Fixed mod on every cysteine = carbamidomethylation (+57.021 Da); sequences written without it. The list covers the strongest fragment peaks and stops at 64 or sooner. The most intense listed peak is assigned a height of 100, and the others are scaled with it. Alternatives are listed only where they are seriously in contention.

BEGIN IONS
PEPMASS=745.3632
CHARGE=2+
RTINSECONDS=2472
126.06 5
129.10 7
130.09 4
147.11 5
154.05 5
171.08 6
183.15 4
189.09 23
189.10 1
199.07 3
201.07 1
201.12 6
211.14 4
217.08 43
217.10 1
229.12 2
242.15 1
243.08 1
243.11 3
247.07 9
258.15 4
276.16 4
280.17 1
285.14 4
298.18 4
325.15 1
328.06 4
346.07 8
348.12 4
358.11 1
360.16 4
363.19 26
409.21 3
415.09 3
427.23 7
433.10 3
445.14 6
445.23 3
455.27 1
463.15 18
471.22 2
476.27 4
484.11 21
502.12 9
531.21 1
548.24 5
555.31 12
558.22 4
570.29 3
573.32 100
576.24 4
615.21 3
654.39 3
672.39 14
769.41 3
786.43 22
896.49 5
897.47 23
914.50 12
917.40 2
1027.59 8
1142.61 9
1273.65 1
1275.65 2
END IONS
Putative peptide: SEMDIQNVPLSEK - 0.99
Formula: C62H104N16O24S
Error: -0.8 ppm
Share of listed intensity explained: 80%
Protein's organism: Homo sapiens
Neutral mass: 1488.712 Da
Peak labels: [(129.10, "y1-H2O"), (130.09, "y1-NH3"), (147.11, "y1"), (183.15, "int(PL-CO)"), (189.09, "a2"), (199.07, "b2-H2O"), (201.12, "int(LS)"), (211.14, "int(PL)"), (217.08, "b2"), (229.12, "int(DI)"), (242.15, "int(IQ)"), (243.11, "int(QN)"), (247.07, "int(MD)"), (258.15, "y2-H2O"), (276.16, "y2"), (280.17, "int(PLS-H2O)"), (298.18, "int(PLS)"), (348.12, "b3"), (360.16, "int(MDI)"), (363.19, "y3"), (445.14, "b4-H2O"), (463.15, "b4"), (471.22, "int(DIQN)"), (476.27, "y4"), (548.24, "a5"), (555.31, "y5-H2O"), (558.22, "b5-H2O"), (573.32, "y5"), (576.24, "b5"), (654.39, "y6-H2O"), (672.39, "y6"), (769.41, "y7-NH3"), (786.43, "y7"), (897.47, "y8-NH3"), (914.50, "y8"), (917.40, "b8"), (1027.59, "y9"), (1142.61, "y10"), (1273.65, "y11")]

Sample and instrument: The biological material was derived from Homo sapiens. Frag. method: HCD.